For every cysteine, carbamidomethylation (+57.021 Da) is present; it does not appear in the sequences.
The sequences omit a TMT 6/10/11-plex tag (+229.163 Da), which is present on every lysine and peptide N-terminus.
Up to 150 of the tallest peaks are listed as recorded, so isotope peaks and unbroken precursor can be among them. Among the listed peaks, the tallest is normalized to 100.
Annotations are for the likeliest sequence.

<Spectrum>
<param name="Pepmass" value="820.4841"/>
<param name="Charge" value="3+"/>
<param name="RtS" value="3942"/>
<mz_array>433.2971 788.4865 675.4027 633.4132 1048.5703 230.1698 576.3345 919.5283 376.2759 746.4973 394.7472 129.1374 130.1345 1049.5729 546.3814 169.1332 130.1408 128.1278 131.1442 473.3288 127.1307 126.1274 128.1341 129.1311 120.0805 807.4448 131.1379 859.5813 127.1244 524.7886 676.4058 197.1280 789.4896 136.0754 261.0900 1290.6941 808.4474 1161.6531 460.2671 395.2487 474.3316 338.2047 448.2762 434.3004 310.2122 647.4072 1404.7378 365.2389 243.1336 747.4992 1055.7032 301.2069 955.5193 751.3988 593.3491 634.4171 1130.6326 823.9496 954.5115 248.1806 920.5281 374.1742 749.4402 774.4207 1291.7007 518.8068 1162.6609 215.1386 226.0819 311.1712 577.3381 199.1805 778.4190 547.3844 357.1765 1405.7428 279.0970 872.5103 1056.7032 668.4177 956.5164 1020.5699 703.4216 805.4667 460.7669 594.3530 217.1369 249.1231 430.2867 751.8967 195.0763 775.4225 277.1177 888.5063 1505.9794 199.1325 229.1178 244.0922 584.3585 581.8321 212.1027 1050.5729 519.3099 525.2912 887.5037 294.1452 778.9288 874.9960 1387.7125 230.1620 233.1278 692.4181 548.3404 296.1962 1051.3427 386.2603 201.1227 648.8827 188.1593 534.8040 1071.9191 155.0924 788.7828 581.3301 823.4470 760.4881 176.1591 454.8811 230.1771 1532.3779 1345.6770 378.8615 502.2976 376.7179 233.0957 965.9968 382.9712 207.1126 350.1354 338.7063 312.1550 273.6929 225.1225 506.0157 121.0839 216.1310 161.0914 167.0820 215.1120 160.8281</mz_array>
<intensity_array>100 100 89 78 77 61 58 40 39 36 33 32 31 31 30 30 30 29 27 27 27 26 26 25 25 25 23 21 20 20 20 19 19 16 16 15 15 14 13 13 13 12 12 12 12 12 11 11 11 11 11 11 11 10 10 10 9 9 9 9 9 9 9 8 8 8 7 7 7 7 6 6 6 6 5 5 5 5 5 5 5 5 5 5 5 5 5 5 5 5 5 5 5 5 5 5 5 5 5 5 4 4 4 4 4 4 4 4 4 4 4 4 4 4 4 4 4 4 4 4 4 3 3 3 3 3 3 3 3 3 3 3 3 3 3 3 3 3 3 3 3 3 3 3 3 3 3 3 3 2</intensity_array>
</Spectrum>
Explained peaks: 376.2759 = y1; 433.2971 = y2; 546.3814 = y3; 273.6929 = y3^2; 633.4132 = y4; 746.4973 = y5; 859.5813 = y6; 1055.7032 = y8; 301.2069 = b1; 448.2762 = b2; 576.3345 = b3; 675.4027 = b4; 788.4865 = b5; 919.5283 = b6; 1048.5703 = b7; 1161.6531 = b8; 1290.6941 = b9; 1404.7378 = b10; 365.2389 = y5-NH3^2; 1387.7125 = b10-NH3; 548.3404 = a3; 647.4072 = a4; 760.4881 = a5; 1020.5699 = a7; 169.1332 = int. PV-CO; 197.1280 = int. PV; 201.1227 = int. IS; 212.1027 = int. NP; 215.1386 = int. EL-CO; 225.1225 = int. EL-H2O; 226.0819 = int. EN-H2O; 233.0957 = int. ME-CO; 243.1336 = int. EL; 244.0922 = int. EN; 261.0900 = int. ME; 310.2122 = int. PVL; 311.1712 = int. NPV; 357.1765 = int. LEN; 374.1742 = int. LME; 120.0805 = imm(F); 230.1698 = cleaved tag; 126.1274 = reporter; 127.1244 = reporter; 127.1307 = reporter; 128.1278 = reporter; 128.1341 = reporter; 129.1311 = reporter; 129.1374 = reporter; 130.1345 = reporter; 130.1408 = reporter; 131.1379 = reporter; 131.1442 = reporter; 121.0839 = imm(F)+i; 434.3004 = y2+i; 547.3844 = y3+i; 577.3381 = b3+i; 634.4171 = y4+i; 676.4058 = b4+i; 747.4992 = y5+i; 789.4896 = b5+i; 920.5281 = b6+i; 1049.5729 = b7+i; 1050.5729 = b7+2i; 1056.7032 = y8+i; 1162.6609 = b8+i; 1291.7007 = b9+i; 1405.7428 = b10+i
Top hit: AFQVLMELENPVLISLGK (99%)
Modified residues: only the fixed ones
Chemical formula: C108[13C]8H193N23[15N]2O30S
Theoretical neutral mass: 2458.4275 Da
Error: +1.2 ppm
Cleavages seen: 16 of 17
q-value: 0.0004

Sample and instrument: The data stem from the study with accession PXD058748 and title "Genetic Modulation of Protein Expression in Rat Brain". The sample was taken from Rattus norvegicus. Sample conditions: material: whole brain. Proteins were proteolysed with trypsin. Which instrument and fragmentation? Orbitrap Fusion and HCD.